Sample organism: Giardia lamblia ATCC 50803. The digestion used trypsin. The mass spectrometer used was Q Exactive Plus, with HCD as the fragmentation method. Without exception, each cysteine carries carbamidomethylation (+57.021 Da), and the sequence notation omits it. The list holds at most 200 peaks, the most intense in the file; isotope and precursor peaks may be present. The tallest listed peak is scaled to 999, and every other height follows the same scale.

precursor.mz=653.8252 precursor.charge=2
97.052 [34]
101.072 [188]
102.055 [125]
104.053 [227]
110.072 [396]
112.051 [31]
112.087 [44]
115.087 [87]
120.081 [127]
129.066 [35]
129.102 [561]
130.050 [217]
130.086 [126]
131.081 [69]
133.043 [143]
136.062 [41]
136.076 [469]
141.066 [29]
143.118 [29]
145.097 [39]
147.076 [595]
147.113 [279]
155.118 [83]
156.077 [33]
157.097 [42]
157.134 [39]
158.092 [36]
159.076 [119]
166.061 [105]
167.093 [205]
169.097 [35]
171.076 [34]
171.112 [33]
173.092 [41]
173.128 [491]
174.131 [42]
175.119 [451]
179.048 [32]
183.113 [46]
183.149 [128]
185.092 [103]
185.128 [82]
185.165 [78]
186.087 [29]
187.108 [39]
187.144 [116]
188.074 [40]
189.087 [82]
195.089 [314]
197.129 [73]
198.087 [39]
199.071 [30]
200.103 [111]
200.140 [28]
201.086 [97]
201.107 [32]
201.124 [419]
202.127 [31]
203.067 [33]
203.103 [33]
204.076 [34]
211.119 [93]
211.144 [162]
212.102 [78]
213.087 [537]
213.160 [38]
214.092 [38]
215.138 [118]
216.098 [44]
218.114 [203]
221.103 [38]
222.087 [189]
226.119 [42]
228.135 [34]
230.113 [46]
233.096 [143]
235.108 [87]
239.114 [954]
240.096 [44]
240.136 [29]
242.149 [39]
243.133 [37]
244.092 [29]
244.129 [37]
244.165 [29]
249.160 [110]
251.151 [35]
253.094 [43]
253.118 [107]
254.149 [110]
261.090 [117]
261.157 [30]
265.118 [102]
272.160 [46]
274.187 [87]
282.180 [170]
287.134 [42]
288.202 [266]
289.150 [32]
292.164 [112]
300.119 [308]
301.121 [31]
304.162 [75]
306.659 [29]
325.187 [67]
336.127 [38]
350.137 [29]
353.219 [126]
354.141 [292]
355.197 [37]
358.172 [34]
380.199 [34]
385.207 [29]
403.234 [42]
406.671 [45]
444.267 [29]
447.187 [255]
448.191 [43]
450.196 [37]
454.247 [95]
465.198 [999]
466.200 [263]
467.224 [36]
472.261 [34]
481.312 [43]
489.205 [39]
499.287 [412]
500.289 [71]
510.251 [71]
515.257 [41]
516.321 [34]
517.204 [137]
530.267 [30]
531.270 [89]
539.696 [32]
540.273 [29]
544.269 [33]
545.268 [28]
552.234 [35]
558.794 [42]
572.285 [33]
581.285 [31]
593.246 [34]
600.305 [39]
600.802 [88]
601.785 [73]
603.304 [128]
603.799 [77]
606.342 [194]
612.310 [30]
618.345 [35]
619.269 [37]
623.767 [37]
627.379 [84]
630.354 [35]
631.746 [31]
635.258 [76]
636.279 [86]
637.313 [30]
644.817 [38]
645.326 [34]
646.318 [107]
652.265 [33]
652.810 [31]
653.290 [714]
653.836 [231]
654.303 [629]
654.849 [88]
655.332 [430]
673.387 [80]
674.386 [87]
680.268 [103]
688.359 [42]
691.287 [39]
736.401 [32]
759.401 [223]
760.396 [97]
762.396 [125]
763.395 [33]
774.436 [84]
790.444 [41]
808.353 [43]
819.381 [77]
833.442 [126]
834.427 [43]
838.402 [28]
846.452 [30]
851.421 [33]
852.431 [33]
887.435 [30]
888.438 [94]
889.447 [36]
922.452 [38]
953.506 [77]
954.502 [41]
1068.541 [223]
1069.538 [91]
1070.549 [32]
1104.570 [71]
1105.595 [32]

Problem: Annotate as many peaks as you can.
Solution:
ion	m/z
y1 +Q	147.076
y2 +A	218.114
y3 +A	289.150
y5 +PL	499.287
y6 +K	627.379
y7 +Y	790.444
y8 +Y	953.506
y9 +D	1068.541
y10²⁺ +H	603.304
b2 +TH	239.114
b3 +D	354.141
b4 +Y	517.204
b5 +Y	680.268
b6 +K	808.353
y1-H2O	129.066
y1-NH3	130.050
y2-H2O	200.103
y2-NH3	201.086
y4-NH3	385.207
b2-H2O	221.103
b3-H2O	336.127
b10-NH3²⁺	572.285
a2	211.119
p-H2O²⁺	644.817
internal PLA	282.180
internal PLAA	353.219
Q immonium	101.072
H immonium	110.072
Y immonium	136.076
y2-H2O 13C	201.107
y5 13C	500.289
y8 13C	954.502
y9 13C	1069.538
y9 13C2	1070.549

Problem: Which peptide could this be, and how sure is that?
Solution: THDYYKPLAAQ
Certainty: confident, 99%

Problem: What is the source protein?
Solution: Dynamin (GL50803_0014373, E2RU04, Giardia intestinalis), residues 275 to 285.

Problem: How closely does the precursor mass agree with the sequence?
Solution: The calculated m/z is 653.8250, so the error is +0.4 ppm.

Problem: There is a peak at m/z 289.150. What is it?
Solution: At m/z 289.150 the ion is y3, which denotes the last 3 residues (AAQ), charge 1+.

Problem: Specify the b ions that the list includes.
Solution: b2, b3, b4, b5 and b6.